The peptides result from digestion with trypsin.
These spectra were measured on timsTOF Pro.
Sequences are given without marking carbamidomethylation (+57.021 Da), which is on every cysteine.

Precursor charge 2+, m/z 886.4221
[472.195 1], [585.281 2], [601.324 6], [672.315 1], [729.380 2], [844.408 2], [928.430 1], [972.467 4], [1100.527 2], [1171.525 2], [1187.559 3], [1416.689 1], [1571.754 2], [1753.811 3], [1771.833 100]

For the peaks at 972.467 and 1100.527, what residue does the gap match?
The two peaks differ by 128.060; this matches glutamine (Q), residue mass 128.059.

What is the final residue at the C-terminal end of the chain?
Arginine, symbol R.

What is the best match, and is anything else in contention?
AEGVDLSQQDQPLESR (prob. 99%)

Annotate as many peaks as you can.
b5+: 472.195
b6+: 585.281
y5+: 601.324
b7+: 672.315
y6+: 729.380
y7+: 844.408
b9+: 928.430
y8+: 972.467
y9+: 1100.527
b11+: 1171.525
y10+: 1187.559
y14+: 1571.754
parent+: 1771.833

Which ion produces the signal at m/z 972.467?
The identity of the m/z 972.467 peak is y8+: the last 8 residues (QDQPLESR), charge 1+.